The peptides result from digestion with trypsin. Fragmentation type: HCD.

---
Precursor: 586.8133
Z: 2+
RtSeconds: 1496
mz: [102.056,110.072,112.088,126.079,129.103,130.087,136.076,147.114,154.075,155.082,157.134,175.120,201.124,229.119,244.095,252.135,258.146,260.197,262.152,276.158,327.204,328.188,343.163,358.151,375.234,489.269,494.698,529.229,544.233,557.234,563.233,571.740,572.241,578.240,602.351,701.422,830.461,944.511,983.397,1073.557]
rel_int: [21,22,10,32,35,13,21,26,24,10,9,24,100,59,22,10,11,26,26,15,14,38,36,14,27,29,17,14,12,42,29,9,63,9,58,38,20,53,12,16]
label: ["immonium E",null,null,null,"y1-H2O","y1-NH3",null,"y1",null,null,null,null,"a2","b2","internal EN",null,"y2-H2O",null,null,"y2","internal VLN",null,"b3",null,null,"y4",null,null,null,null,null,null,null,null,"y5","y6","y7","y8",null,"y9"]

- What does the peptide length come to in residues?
  Residue count: 10.

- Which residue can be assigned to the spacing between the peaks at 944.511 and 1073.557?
  Peak-to-peak difference 129.046; matches glutamate (E), residue mass 129.043.

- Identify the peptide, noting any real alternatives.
  VENEVLNVEK 99%

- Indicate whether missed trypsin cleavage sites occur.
  Zero.

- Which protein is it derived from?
  Large ribosomal subunit protein uL10m (MRPL11, P36521), residues 171 to 180.

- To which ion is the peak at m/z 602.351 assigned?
  m/z 602.351, ion y5, the last 5 residues (LNVEK), charge 1+.

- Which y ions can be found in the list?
  y1, y2, y4, y5, y6, y7, y8 and y9.